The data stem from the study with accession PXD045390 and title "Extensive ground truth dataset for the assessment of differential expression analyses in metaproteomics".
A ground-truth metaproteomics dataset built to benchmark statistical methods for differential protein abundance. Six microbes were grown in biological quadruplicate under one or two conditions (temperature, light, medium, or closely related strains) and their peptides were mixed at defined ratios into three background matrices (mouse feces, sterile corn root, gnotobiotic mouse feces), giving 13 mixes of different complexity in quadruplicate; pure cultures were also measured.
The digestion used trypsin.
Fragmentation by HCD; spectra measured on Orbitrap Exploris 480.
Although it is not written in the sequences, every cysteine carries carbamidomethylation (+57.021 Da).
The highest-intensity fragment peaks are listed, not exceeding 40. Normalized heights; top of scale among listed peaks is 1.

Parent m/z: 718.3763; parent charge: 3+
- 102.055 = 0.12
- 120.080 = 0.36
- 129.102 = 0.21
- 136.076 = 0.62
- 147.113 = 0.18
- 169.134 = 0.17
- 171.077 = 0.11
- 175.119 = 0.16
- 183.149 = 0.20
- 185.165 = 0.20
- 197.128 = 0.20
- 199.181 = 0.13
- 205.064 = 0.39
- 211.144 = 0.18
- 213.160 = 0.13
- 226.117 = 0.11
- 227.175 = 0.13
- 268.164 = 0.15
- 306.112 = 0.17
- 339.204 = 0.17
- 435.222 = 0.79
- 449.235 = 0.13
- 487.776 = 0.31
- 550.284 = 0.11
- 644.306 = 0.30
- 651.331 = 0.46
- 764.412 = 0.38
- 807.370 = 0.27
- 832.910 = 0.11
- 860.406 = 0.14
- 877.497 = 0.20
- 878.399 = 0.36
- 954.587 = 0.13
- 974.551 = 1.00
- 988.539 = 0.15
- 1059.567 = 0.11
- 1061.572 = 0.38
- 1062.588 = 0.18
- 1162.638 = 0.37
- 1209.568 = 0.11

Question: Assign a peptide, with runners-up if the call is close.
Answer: M[+15.9949]GTPQLYALTSPLLTTSSGAK (firm)

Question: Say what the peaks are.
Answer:
129.102	y1-H2O
136.076	Y immonium
147.113	y1
183.149	internal-PL-CO
199.181	internal-LL-CO
205.064	b2
211.144	internal-PL
226.117	internal-PQ
227.175	internal-LL
306.112	b3
339.204	internal-PQL
449.235	y5
487.776	y10++
550.284	y6
644.306	b6
651.331	y7
764.412	y8
807.370	b7
860.406	b8-H2O
877.497	y9
878.399	b8
974.551	y10
1061.572	y11
1162.638	y12